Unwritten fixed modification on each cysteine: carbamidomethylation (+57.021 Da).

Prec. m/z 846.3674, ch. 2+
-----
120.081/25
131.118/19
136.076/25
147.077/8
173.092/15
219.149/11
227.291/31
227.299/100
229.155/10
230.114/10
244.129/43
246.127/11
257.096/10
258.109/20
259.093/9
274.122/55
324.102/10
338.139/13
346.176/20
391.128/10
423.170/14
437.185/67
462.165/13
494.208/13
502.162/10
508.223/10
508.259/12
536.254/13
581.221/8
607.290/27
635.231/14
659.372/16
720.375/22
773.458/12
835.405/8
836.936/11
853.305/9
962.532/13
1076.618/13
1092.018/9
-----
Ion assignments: 120.081 is imm F; 136.076 is imm Y; 173.092 is y2-H2O; 246.127 is a2; 274.122 is b2; 338.139 is y3; 391.128 is int NEM[Oxidation]; 423.170 is int CYV; 437.185 is b3; 462.165 is int NEM[Oxidation]A; 494.208 is int CYVA; 508.259 is a4; 536.254 is b4; 581.221 is y5; 607.290 is b5; 720.375 is b6; 835.405 is b7
Best candidate: LCYVALDFENEM[Oxidation]AT - 99%
Mods: oxidation on M12
Calculated monoisotopic mass: 1690.7219 Da
Bonds covered: 8 of 13
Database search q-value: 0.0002
Neutral mass: 1690.720 Da

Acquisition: Origin (species): Homo sapiens. Tissue was pulverised and extracted in RIPA buffer. EVs were isolated by collagenase digestion, size exclusion chromatography and density gradient ultracentrifugation. Digestion used the PreOmics iST kit (Lys-C/trypsin). Label-free LC-MS/MS was run on an Orbitrap Exploris 480. The sample was digested using trypsin. Run on Orbitrap Exploris 480, fragmented with HCD.